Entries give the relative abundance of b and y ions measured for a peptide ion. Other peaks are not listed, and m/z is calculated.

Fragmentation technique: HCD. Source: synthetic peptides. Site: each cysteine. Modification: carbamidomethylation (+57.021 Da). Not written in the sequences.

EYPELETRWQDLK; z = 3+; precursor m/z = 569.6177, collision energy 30
[707.870,100.00] "y11^2+"
[260.197,51.42] "y2"
[659.344,24.85] "y10^2+"
[594.822,23.24] "y9^2+"
[147.113,15.45] "y1"
[473.759,8.38] "y7^2+"
[538.280,7.69] "y8^2+"
[293.113,5.62] "b2"
[1188.637,4.19] "y9"
[375.224,3.05] "y3"
[689.362,2.66] "y5"
[789.402,1.97] "y12^2+"
[946.510,1.97] "y7"

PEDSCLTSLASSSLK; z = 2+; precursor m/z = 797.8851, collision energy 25
[893.494,100.00] "y9"
[1368.667,71.58] "y13"
[792.446,67.04] "y8"
[227.103,64.79] "b2"
[1006.578,60.69] "y10"
[342.130,58.54] "b3"
[592.330,42.55] "y6"
[1166.609,40.19] "y11"
[521.293,36.99] "y5"
[702.276,35.28] "b6"
[1253.641,33.11] "y12"
[429.162,28.66] "b4"
[147.113,25.27] "y1"
[589.192,25.17] "b5"
[705.414,21.69] "y7"
[803.324,19.71] "b7"
[434.261,17.19] "y4"
[1497.710,14.59] "y14"
[1074.477,13.84] "b10"
[347.229,10.61] "y3"
[260.197,9.86] "y2"

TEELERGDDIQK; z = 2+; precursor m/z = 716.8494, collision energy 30
[1045.443,100.00] "b9"
[1158.527,46.29] "b10"
[147.113,46.17] "y1"
[1286.586,44.09] "b11"
[388.255,37.38] "y3"
[231.098,26.25] "b2"
[601.804,20.52] "y10^2+"
[930.416,19.30] "b8"
[275.171,17.30] "y2"
[360.140,16.11] "b3"
[523.225,14.10] "b9^2+"
[503.282,12.57] "y4"

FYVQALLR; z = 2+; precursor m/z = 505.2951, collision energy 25
[699.451,100.00] "y6"
[311.139,56.30] "b2"
[600.383,52.10] "y5"
[472.324,23.12] "y4"
[350.229,14.69] "y6^2+"
[862.515,13.90] "y7"
[410.207,9.10] "b3"
[401.287,8.34] "y3"
[288.203,5.32] "y2"
[431.761,5.01] "y7^2+"
[175.119,3.98] "y1"
[538.266,2.43] "b4"
[609.303,2.12] "b5"
[722.387,1.50] "b6"
[300.695,1.38] "y5^2+"

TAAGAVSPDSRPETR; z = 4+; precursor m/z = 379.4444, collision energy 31
[479.241,100.00] "y8^2+"
[175.119,69.63] "y1"
[373.201,65.72] "y6^2+"
[430.715,48.73] "y7^2+"
[319.830,30.62] "y8^3+"
[276.167,28.49] "y2"
[372.188,27.00] "b5"
[502.262,24.74] "y4"
[173.092,16.50] "b2"
[301.151,13.42] "b4"
[522.757,10.20] "y9^2+"

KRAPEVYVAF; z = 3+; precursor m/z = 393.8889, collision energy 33
[166.086,100.00] "y1"
[844.468,43.09] "b7"
[681.404,41.19] "b6"
[582.336,22.77] "b5"
[422.737,15.54] "b7^2+"
[341.206,12.79] "b6^2+"
[237.123,10.49] "y2"
[356.240,2.67] "b3"
[943.536,2.58] "b8"
[291.672,2.57] "b5^2+"
[285.203,2.04] "b2"
[472.272,1.97] "b8^2+"

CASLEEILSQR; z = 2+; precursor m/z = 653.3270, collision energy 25
[390.210,100.00] "y3"
[503.294,82.32] "y4"
[745.420,69.82] "y6"
[874.463,44.17] "y7"
[616.378,35.79] "y5"
[303.178,19.65] "y2"
[175.119,16.77] "y1"
[494.277,14.14] "y8^2+"